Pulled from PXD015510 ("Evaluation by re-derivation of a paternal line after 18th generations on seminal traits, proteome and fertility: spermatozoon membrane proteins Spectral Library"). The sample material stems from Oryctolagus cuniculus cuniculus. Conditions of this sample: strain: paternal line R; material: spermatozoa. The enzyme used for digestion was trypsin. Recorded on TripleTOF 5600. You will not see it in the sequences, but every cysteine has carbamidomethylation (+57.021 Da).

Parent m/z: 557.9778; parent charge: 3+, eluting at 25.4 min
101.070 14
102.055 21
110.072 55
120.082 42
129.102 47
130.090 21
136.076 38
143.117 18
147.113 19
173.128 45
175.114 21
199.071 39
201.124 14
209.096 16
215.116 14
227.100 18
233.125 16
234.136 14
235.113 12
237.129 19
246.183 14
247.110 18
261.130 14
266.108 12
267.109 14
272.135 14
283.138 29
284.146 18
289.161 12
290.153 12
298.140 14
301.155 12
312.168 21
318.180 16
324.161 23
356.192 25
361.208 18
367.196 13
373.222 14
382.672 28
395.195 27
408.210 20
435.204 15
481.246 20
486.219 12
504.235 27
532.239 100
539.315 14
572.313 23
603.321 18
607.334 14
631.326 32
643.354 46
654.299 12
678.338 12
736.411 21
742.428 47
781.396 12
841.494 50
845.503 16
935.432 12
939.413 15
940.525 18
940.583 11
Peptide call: SLPPEAHVVVAAQPTR, 90%
PTMs: none; Chemical formula: C74H122N22O22; Theoretical neutral mass: 1670.9104 Da; Backbone bonds with an ion: 7 of 15; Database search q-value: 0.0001; Protein: Actin like 9 (ACTL9, U3KP32); Position in protein: 353-368; Taxon: Oryctolagus cuniculus
Fragment ions: 373.222 y3 +PTR, 572.313 y5 +AQ, 643.354 y6 +A, 742.428 y7 +V, 841.494 y8 +V, 539.315 y10++ +HV, 736.411 y14++, 201.124 b2 +SL, 356.192 y3-NH3, 173.128 a2, 298.140 internal PEA, 395.195 internal PPEA, 435.204 internal PEAH, 631.326 internal PPEAHV, 102.055 immonium E, 110.072 immonium H